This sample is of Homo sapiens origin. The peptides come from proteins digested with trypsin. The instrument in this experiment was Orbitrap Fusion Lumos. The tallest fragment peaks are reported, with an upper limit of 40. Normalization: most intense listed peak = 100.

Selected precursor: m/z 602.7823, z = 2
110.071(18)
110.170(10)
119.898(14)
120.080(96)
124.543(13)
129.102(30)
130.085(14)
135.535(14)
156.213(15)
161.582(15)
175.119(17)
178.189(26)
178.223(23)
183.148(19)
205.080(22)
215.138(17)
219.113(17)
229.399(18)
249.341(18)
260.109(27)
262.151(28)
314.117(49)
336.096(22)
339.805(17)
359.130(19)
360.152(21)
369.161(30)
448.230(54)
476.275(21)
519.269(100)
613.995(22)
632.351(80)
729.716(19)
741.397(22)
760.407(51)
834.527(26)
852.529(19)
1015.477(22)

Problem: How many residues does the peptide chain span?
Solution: Number of residues: 10.

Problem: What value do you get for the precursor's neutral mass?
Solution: 1203.550 Da, the result of (m/z minus 1.00728) times 2.

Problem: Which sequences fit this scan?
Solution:
#1 [Gln->pyro-Glu]-QMAMQIAWSR | 99%

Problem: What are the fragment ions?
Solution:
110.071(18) ?
110.170(10) ?
119.898(14) ?
120.080(96) ?
124.543(13) ?
129.102(30) ?
130.085(14) ?
135.535(14) ?
156.213(15) ?
161.582(15) ?
175.119(17) y1
178.189(26) ?
178.223(23) ?
183.148(19) ?
205.080(22) ?
215.138(17) ?
219.113(17) ?
229.399(18) ?
249.341(18) ?
260.109(27) ?
262.151(28) y2
314.117(49) b3
336.096(22) ?
339.805(17) ?
359.130(19) ?
360.152(21) ?
369.161(30) ?
448.230(54) y3
476.275(21) ?
519.269(100) y4
613.995(22) ?
632.351(80) y5
729.716(19) ?
741.397(22) ?
760.407(51) y6
834.527(26) ?
852.529(19) ?
1015.477(22) ?